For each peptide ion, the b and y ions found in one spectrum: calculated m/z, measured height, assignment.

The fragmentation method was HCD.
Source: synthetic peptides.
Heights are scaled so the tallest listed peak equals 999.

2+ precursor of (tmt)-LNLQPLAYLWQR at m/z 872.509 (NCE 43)
175.119 440 y1
303.178 110 y2
343.254 529 b1
457.297 889 b2
489.257 70 y3
570.381 440 b3
602.341 80 y4
698.440 999 b4
765.404 80 y5
836.441 60 y6
908.577 130 b6
979.614 230 b7
1046.578 380 y8
1142.677 100 b8
1174.637 80 y9
1255.761 60 b9
1287.721 100 y10
1401.764 140 y11

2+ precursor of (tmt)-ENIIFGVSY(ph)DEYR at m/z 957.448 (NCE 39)
175.119 529 y1
338.182 799 y2
359.213 519 b1
467.225 749 y3
473.256 999 b2
582.252 70 y4
586.340 909 b3
699.424 719 b4
846.492 340 b5
903.514 380 b6
912.313 90 y6
1002.582 180 b7
1011.382 50 y7
1068.403 200 y8
1089.614 50 b8
1215.472 240 y9
1328.556 120 y10
1441.640 30 y11
1447.671 50 b10
1555.683 30 y12

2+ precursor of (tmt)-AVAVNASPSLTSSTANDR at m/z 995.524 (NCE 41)
175.119 539 y1
290.146 50 y2
301.207 999 b1
400.276 889 b2
404.189 50 y3
471.313 949 b3
475.226 100 y4
570.381 360 b4
576.274 70 y5
663.306 40 y6
684.424 330 b5
750.338 60 y7
755.461 200 b6
842.493 180 b7
851.385 50 y8
964.469 30 y9
1026.578 20 b9
1051.501 20 y10
1148.554 140 y11
1235.586 70 y12
1306.623 40 y13
1420.666 50 y14
1519.735 30 y15
1590.772 30 y16

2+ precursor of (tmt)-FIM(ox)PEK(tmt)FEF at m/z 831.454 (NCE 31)
377.239 50 b1
490.323 40 b2
610.859 10 b6++
637.358 30 b3
748.915 30 b8++
799.455 999 y4
1025.551 80 y6
1172.586 10 y7
1285.670 10 y8

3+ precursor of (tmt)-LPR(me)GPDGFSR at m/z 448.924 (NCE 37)
175.119 400 y1
262.151 80 y2
305.716 140 b3++
334.226 40 b4++
339.664 130 y6++
343.254 889 b1
368.175 30 y7++
409.219 50 y3
440.266 809 b6++
466.241 999 y4
468.777 290 b7++
501.759 220 y9++
542.311 120 b8++
581.268 270 y5
585.827 140 b9++
678.321 140 y6
735.342 280 y7

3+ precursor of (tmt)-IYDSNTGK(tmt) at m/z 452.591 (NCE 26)
267.676 50 y3++
376.276 280 y1
433.297 999 y2
506.318 330 b2
534.345 559 y3
621.345 280 b3
648.388 230 y4
708.377 160 b4
822.419 40 b5